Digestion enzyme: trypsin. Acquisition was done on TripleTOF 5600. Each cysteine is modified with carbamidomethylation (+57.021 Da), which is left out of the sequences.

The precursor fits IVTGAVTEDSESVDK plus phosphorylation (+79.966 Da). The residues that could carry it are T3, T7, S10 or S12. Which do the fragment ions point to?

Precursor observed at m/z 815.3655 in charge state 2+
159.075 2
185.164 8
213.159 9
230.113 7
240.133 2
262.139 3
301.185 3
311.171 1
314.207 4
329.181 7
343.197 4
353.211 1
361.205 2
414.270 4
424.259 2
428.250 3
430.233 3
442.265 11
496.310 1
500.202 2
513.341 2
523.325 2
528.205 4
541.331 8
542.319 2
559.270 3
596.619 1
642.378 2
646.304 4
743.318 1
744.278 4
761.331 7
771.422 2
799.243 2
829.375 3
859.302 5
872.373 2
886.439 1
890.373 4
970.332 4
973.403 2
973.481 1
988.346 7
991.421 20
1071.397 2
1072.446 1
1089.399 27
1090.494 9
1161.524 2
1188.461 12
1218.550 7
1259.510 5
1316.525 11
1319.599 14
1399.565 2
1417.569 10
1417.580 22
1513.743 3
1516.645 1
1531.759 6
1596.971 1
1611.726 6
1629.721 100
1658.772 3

The modification is assigned to S12: IVTGAVTEDSES[+79.9663]VDK. The ions y4+ at 528.205 and b10+ at 973.481 fit S12 and not S10. When tested against y6+ at 744.278, y7+ at 859.302 and y8+ at 988.346, the placement at S12 holds and the placement at T7 does not. y9+ at 1089.399, y10+ at 1188.461 and y12+ at 1316.525 can be matched with the modification on S12, but not with it on T3.

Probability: 99%
Ion assignments: 159.075 = int. TG | 185.164 = a2+ | 213.159 = b2+ | 230.113 = int. TGA | 262.139 = y2+ | 314.207 = b3+ | 329.181 = int. VTGA | 343.197 = y3-H2O+ | 361.205 = y3+ | 414.270 = a5+ | 424.259 = b5-H2O+ | 430.233 = y4-H3PO4+ | 442.265 = b5+ | 513.341 = a6+ | 523.325 = b6-H2O+ | 528.205 = y4+ | 541.331 = b6+ | 559.270 = y5-H3PO4+ | 642.378 = b7+ | 646.304 = y6-H3PO4+ | 744.278 = y6+ | 761.331 = y7-H3PO4+ | 771.422 = b8+ | 859.302 = y7+ | 886.439 = b9+ | 890.373 = y8-H3PO4+ | 970.332 = y8-H2O+ | 973.481 = b10+ | 988.346 = y8+ | 991.421 = y9-H3PO4+ | 1071.397 = y9-H2O+ | 1089.399 = y9+ | 1090.494 = y10-H3PO4+ | 1161.524 = y11-H3PO4+ | 1188.461 = y10+ | 1218.550 = y12-H3PO4+ | 1259.510 = y11+ | 1316.525 = y12+ | 1319.599 = y13-H3PO4+ | 1399.565 = y13-H2O+ | 1417.569 = y13+ | 1516.645 = y14+ | 1629.721 = precursor+